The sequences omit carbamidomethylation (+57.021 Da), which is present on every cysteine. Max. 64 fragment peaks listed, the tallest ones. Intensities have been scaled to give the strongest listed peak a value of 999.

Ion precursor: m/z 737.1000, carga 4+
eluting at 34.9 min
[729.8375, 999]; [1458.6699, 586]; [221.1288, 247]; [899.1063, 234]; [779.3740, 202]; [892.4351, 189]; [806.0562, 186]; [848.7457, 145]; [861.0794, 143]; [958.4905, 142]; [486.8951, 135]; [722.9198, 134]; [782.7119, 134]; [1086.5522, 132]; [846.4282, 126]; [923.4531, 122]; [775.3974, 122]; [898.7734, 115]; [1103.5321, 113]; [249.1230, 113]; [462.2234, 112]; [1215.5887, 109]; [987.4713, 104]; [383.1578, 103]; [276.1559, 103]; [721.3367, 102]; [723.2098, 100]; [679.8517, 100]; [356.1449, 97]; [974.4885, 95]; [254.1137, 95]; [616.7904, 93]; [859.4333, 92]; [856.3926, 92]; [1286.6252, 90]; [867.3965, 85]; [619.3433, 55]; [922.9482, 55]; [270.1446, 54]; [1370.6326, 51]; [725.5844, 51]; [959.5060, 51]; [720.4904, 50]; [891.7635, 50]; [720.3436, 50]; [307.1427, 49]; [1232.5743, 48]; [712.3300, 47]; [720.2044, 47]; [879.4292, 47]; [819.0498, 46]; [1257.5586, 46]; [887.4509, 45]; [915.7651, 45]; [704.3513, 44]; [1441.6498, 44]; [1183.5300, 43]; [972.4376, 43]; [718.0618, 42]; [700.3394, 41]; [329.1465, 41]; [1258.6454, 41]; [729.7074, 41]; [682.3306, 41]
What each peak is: 276.1559 [y2+], 462.2234 [y4+], 704.3513 [y6+], 775.3974 [y7+], 846.4282 [y8+], 974.4885 [y9+], 1103.5321 [y10+], 1232.5743 [y11+], 616.7904 [y11++], 1458.6699 [y13+], 729.8375 [y13++], 486.8951 [y13+++], 779.3740 [y14++], 879.4292 [y16++], 922.9482 [y17++], 806.0562 [y22+++], 848.7457 [y23+++], 891.7635 [y24+++], 972.4376 [b9+], 1441.6498 [y13-NH3+], 254.1137 [b3-H2O+], 383.1578 [b4-H2O+], 867.3965 [b8-H2O+], 329.1465 [int AEQ], 356.1449 [int PEE], 923.4531 [y17++ isotope]
Candidate: EAAEQAERSQSSIVPEEEQAANKGEEK selected as M+1
Probability correct: 0.85
Other possibilities: EAAEQAERSQ[+0.9840]SSIVPEEEQAANKGEEK (0.05)
The extra dalton could be deamidation or an isotope peak.
Modified residues: none
Molecular formula: C119H194N36O51
Theoretical neutral mass: 2943.3694 Da
Explained intensity: 54%
Backbone bonds with an ion: 16 of 26
Source protein: SWI/SNF-related matrix-associated actin-dependent regulator of chromatin subfamily E member 1 (SMARCE1, Q969G3)
Measured neutral mass: 2944.371 Da (M+1 peak)
Stretches of unproven order: E1-A3, A6-S9, S12-I13, P15-E16, N22-K23, G24-E25, E26-K27

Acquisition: Organism: Homo sapiens. Sample details: strain: U2OS; treatment: hydroxyurea; time: 2 h; extract: His10-SUMO-2 conjugate purification (denaturing). Digestion: trypsin. Precursors were fragmented using HCD.